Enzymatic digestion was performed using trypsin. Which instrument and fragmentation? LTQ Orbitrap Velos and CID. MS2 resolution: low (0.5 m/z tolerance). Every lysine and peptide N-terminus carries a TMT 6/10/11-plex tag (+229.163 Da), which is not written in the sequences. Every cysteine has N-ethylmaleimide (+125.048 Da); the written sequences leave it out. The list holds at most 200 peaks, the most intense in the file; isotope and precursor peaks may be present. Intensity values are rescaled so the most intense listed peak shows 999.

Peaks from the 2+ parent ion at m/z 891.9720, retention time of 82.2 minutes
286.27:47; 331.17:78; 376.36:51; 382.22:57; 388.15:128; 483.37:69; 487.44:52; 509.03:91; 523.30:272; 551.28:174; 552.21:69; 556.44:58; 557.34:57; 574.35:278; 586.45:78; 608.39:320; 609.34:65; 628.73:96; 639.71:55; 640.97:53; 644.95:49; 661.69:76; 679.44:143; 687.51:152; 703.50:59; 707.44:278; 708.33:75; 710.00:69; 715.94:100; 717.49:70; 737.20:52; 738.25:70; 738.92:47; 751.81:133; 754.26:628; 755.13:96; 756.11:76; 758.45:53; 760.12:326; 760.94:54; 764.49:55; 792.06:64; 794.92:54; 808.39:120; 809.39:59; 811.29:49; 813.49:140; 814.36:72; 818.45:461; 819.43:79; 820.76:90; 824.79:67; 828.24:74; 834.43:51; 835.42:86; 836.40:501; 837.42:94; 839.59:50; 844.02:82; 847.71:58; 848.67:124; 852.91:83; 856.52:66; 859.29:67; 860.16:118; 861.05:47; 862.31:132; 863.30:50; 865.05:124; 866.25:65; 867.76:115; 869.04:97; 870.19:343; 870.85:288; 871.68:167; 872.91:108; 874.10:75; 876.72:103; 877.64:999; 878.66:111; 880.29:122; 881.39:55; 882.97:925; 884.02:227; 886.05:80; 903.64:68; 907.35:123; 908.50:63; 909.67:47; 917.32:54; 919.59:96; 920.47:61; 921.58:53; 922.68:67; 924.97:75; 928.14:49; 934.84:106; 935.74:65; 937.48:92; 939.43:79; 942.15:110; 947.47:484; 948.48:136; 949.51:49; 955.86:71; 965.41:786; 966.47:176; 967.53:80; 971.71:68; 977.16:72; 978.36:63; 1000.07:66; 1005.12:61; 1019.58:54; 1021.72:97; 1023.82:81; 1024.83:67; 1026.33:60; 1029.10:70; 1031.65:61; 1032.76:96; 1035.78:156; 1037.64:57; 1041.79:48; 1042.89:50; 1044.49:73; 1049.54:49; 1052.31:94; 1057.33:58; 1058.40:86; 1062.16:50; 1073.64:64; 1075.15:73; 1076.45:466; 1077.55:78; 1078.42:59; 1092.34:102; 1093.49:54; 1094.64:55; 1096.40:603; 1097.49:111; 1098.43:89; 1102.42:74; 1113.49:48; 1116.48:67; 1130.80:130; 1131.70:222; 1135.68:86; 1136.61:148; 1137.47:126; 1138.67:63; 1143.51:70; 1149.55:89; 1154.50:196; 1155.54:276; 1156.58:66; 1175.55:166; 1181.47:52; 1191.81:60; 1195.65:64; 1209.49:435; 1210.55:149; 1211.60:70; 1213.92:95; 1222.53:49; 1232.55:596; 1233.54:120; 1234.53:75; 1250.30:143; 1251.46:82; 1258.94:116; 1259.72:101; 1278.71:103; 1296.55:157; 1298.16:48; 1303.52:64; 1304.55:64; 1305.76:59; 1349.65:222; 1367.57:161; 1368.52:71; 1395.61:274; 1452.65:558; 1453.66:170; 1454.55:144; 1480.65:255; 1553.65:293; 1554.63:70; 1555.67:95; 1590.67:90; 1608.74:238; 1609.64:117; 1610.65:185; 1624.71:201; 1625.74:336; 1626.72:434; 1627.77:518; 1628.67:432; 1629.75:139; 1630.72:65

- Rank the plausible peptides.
  TGYGVEEMISALQR
ID confidence: secure

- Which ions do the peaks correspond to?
  b1	331.17
b2	388.15
a3	523.30
b3	551.28
b3 M+1	552.21
y5	574.35
b4	608.39
b4 M+1	609.34
b5	707.44
b5 M+1	708.33
a6	808.39
y7	818.45
y7 M+1	819.43
b6	836.40
b6 M+1	837.42
precursor-H2O^2	882.97
y8	947.47
y8 M+1	948.48
b7	965.41
b7 M+1	966.47
y9	1076.45
y9 M+1	1077.55
b8	1096.40
b8 M+1	1097.49
y10	1175.55
b9	1209.49
b9 M+1	1210.55
y11	1232.55
y11 M+1	1233.54
b10	1296.55
b11-H2O	1349.65
b11	1367.57
b11 M+1	1368.52
y12	1395.61
y13	1452.65
y13 M+1	1453.66
b12	1480.65
b13-H2O	1590.67
b13	1608.74
b13 M+1	1609.64

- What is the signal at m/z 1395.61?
  The peak at m/z 1395.61 is assigned to y12, which represents the last 12 residues (YGVEEMISALQR), charge 1+.

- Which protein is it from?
  Nitric oxide-associated protein 1 (Noa1, Q9JJG9), residues 322 to 335.

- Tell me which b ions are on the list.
  b1, b2, b3, b4, b5, b6, b7, b8, b9, b10, b11, b12 and b13.